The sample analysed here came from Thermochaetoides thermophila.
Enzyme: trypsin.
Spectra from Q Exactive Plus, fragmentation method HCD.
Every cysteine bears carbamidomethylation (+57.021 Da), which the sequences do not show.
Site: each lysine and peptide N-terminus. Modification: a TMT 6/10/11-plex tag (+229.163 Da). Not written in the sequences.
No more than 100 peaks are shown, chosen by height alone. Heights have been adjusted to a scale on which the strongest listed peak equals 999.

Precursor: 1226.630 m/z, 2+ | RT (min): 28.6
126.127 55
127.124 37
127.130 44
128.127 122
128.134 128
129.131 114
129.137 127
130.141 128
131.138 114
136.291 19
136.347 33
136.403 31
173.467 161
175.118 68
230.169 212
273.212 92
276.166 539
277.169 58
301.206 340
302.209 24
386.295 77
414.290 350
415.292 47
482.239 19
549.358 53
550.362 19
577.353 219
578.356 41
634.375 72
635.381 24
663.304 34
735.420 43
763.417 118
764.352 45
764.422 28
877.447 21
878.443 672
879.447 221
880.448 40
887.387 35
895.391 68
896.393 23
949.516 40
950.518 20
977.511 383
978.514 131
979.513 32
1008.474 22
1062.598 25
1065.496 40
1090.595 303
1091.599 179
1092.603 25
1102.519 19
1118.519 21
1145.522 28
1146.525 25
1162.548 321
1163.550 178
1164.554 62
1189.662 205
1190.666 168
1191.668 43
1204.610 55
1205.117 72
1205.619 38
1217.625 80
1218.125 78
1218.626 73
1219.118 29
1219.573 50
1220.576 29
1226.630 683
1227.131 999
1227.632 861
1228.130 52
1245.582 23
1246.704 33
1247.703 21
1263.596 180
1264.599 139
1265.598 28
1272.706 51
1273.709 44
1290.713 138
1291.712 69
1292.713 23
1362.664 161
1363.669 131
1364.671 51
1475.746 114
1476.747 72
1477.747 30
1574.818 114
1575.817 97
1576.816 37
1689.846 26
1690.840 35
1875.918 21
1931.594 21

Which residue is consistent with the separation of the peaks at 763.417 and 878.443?
The residue mass of aspartate (D) is 115.027, which matches the gap of 115.026.

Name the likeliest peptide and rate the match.
ALYGEDVIVTPGIMTGNTDTR 0.99

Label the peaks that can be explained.
126.13 tag reporter, 127.12 tag reporter, 127.13 tag reporter, 128.13 tag reporter, 128.13 tag reporter, 129.13 tag reporter, 129.14 tag reporter, 130.14 tag reporter, 131.14 tag reporter, 175.12 y1, 230.17 tag ion, 273.21 a1, 276.17 y2, 277.17 y2 isotope, 301.21 b1, 302.21 b1 isotope, 386.30 a2, 414.29 b2, 415.29 b2 isotope, 549.36 a3, 550.36 a3 isotope, 577.35 b3, 578.36 b3 isotope, 634.38 b4, 635.38 b4 isotope, 663.30 y6, 735.42 a5, 763.42 b5, 764.35 y7, 764.42 b5 isotope, 878.44 b6, 879.45 b6 isotope, 880.45 b6 2nd isotope, 895.39 y8, 896.39 y8 isotope, 949.52 a7, 950.52 a7 isotope, 977.51 b7, 978.51 b7 isotope, 979.51 b7 2nd isotope, 1008.47 y9, 1062.60 a8, 1065.50 y10, 1090.60 b8, 1091.60 b8 isotope, 1092.60 b8 2nd isotope, 1145.52 y11-NH3, 1146.53 y11-NH3 isotope, 1162.55 y11, 1163.55 y11 isotope, 1164.55 y11 2nd isotope, 1189.66 b9, 1190.67 b9 isotope, 1191.67 b9 2nd isotope, 1217.63 prec-H2O 2+, 1218.13 prec-H2O 2+ isotope, 1218.63 prec-H2O 2+ 2nd isotope, 1219.12 prec-H2O 2+ 3rd isotope, 1226.63 prec 2+, 1227.13 prec 2+ isotope, 1227.63 prec 2+ 2nd isotope, 1228.13 prec 2+ 3rd isotope, 1245.58 y12-H2O, 1263.60 y12, 1264.60 y12 isotope, 1265.60 y12 2nd isotope, 1272.71 b10-H2O, 1273.71 b10-H2O isotope, 1290.71 b10, 1291.71 b10 isotope, 1292.71 b10 2nd isotope, 1362.66 y13, 1363.67 y13 isotope, 1364.67 y13 2nd isotope, 1475.75 y14, 1476.75 y14 isotope, 1477.75 y14 2nd isotope, 1574.82 y15, 1575.82 y15 isotope, 1576.82 y15 2nd isotope, 1689.85 y16, 1690.84 y16 isotope, 1875.92 y18

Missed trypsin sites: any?
Zero.

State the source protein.
Peptidase M20 dimerisation domain-containing protein (CTHT_0031810, G0S4V5, Chaetomium thermophilum), residues 511 to 531.